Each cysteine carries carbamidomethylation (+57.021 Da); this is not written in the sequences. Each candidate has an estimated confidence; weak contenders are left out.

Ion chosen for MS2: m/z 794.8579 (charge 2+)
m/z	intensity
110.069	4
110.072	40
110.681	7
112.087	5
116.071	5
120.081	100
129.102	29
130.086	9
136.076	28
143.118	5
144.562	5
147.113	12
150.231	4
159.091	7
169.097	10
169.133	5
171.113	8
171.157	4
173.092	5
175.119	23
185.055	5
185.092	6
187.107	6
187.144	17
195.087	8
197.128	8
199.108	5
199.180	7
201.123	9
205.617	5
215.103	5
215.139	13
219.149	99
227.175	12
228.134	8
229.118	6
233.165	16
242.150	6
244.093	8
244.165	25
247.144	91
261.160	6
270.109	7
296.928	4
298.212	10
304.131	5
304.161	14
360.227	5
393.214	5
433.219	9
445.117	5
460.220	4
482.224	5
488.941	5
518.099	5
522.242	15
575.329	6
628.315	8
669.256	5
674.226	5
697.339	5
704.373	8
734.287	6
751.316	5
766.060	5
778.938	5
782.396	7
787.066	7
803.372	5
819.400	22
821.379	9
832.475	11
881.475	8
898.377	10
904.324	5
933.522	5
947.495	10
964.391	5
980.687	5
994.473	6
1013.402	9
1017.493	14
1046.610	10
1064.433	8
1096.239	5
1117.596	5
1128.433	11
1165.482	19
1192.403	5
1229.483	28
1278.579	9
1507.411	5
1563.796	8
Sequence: VFITDDFNDMM[+15.9949]PK
Confidence in the match: 50%
Also possible: VFITDDFNDM[+15.9949]MPK (confidence 45%)
The fragments leave the site open.
Measured neutral mass: 1587.701 Da
What each peak is for the first candidate:
120.081  imm F
129.102  y1-H2O
130.086  y1-NH3
147.113  y1
219.149  a2
244.165  y2
247.144  b2
360.227  b3
522.242  y4
734.287  y6-NH3
751.316  y6
898.377  y7
1013.402  y8
1064.433  y9-CH4SO
1128.433  y9
1165.482  y10-CH4SO
1229.483  y10

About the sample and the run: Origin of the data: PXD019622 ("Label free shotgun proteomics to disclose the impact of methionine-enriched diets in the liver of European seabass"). In terms of species, the sample is from Dicentrarchus labrax. Conditions of this sample: material: liver; time: 85 days of feeding. Digestion protease: trypsin. Measurements were performed with Q Exactive as the instrument.